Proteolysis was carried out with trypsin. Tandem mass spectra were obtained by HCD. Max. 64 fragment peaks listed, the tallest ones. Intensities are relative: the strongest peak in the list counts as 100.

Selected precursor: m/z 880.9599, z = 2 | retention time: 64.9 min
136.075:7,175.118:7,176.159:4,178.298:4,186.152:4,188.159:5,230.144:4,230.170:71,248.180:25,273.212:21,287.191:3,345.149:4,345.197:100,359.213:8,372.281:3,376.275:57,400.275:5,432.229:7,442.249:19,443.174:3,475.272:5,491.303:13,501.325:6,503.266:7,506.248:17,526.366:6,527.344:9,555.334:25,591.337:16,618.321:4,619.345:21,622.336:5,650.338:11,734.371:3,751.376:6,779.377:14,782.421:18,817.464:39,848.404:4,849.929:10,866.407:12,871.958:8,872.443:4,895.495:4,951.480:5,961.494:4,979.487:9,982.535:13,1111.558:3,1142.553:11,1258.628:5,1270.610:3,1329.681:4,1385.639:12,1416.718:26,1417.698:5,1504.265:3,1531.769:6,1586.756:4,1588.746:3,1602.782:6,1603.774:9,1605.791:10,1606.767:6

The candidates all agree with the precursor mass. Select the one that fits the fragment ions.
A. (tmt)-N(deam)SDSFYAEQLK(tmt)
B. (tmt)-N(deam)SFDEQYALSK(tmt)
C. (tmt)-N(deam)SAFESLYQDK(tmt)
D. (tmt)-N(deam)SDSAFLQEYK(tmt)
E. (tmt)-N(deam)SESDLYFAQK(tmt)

C. Matched b and y ions stand at 6 for A, 6 for B, 17 for C, 6 for D and 6 for E.

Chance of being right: 0.99
Peak assignments: 376.275 y1 +K(tmt) | 491.303 y2 +D | 782.421 y4 +YQ | 895.495 y5 +L | 982.535 y6 +S | 1329.681 y9 +AFE | 1416.718 y10 +S | 345.197 b1 +(tmt)-N(deam) | 432.229 b2 +S | 503.266 b3 +A | 650.338 b4 +F | 779.377 b5 +E | 866.407 b6 +S | 979.487 b7 +L | 1142.553 b8 +Y | 1270.610 b9 +Q | 1385.639 b10 +D | 848.404 b6-H2O | 961.494 b7-H2O | 475.272 a3 | 622.336 a4 | 751.376 a5 | 871.958 precursor-H2O++ | 872.443 precursor-NH3++ | 136.075 Y immonium | 230.170 whole tag